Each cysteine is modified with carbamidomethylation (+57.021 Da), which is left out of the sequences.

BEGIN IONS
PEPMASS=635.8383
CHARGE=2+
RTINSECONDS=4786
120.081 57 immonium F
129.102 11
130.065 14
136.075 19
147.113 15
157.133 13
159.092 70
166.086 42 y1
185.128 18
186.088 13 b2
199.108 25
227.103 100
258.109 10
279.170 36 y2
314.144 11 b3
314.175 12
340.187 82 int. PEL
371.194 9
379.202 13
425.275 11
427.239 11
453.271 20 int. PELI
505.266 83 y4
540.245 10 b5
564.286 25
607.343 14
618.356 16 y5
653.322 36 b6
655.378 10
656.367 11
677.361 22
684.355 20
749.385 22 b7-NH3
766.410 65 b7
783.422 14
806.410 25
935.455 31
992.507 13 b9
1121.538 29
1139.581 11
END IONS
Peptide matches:
* ANQPELIPELF (very high, 99%)
Chemical formula: C59H91N13O18; Calculated mass: 1269.6605 Da; Explained intensity: 47%; Cleavages seen: 7 of 10; Specificity: one end was not made by the enzyme; Residues whose order the peaks leave open: A1-N2, P4-E5, P8-E9

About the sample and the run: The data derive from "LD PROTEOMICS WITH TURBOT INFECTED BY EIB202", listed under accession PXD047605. Material from Scophthalmus maximus was analysed. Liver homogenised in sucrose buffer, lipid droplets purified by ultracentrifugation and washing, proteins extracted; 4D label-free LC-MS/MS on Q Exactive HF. The protease used was trypsin. Data were collected with HCD fragmentation on Q Exactive HF.